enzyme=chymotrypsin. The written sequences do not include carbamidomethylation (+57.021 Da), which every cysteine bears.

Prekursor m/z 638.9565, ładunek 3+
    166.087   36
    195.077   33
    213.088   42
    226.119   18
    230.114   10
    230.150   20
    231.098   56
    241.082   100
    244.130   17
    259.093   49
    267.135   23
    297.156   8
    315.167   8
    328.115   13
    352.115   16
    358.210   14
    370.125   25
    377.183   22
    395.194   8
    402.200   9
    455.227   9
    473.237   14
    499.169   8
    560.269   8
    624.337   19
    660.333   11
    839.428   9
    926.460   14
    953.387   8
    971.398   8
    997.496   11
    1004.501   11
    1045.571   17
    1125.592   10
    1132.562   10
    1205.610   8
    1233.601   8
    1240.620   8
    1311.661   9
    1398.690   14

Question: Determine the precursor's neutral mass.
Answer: 1913.848 Da = 3 × (m/z − 1.00728).

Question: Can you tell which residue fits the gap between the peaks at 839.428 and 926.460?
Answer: Peak-to-peak difference 87.032; matches serine (S), residue mass 87.032.

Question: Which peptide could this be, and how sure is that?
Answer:
  EEEESADKASSQTKQTF, 0.99

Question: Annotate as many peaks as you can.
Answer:
166.087	y1
267.135	y2
395.194	y3
624.337	y5
839.428	y7
926.460	y8
997.496	y9
1125.592	y10
1240.620	y11
1311.661	y12
1398.690	y13
259.093	b2
377.183	y3-H2O
241.082	b2-H2O
370.125	b3-H2O
499.169	b4-H2O
971.398	b9-H2O
231.098	a2
230.114	int. QT
230.150	int. TK
244.130	int. DK
315.167	int. ADK
358.210	int. QTK
402.200	int. SADK

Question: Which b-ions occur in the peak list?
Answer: b2.

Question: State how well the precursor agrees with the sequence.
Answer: The calculated m/z comes out at 638.9570, for an error of -0.7 ppm.

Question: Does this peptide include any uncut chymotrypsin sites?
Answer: The peptide contains none.

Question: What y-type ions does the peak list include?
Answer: y1, y2, y3, y5, y7, y8, y9, y10, y11, y12 and y13.